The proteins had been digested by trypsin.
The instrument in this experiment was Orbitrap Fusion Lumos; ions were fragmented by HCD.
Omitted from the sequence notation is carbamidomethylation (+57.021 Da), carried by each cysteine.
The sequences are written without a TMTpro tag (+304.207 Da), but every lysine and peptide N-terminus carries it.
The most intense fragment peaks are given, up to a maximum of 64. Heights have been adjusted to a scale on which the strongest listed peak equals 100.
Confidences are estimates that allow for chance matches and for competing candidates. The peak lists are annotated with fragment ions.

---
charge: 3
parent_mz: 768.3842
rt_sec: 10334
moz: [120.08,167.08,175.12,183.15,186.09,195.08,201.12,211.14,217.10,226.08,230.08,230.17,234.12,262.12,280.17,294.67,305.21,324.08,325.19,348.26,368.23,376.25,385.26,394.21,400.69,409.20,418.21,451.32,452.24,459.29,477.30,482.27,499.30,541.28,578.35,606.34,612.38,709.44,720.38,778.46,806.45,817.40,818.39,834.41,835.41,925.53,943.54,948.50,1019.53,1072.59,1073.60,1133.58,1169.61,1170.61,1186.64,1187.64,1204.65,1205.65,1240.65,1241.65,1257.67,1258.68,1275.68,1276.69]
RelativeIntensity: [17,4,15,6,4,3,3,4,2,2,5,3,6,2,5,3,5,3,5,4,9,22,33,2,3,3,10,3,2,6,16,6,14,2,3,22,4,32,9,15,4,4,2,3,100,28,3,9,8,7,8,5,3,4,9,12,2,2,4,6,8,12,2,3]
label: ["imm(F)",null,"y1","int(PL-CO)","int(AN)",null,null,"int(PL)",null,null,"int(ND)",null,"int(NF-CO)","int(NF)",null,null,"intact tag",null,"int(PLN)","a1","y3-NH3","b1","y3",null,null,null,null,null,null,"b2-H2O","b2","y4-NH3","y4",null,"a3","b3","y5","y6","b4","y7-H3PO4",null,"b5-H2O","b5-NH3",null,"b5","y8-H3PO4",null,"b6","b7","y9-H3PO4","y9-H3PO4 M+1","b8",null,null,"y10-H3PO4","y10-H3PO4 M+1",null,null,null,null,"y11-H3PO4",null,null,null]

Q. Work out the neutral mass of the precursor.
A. Applying (m/z − 1.00728) × 3 yields 2302.131 Da.

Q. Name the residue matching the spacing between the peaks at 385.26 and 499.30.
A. The two peaks differ by 114.04; this matches asparagine (N), residue mass 114.04.

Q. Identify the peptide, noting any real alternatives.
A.
#1 ATENDIANFFS[Phospho]PLNPIR (99%)

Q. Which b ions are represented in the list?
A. b1, b2, b3, b4, b5, b6, b7 and b8.

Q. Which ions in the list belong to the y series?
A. y1, y3, y4, y5 and y6.

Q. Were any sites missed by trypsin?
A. The peptide contains none.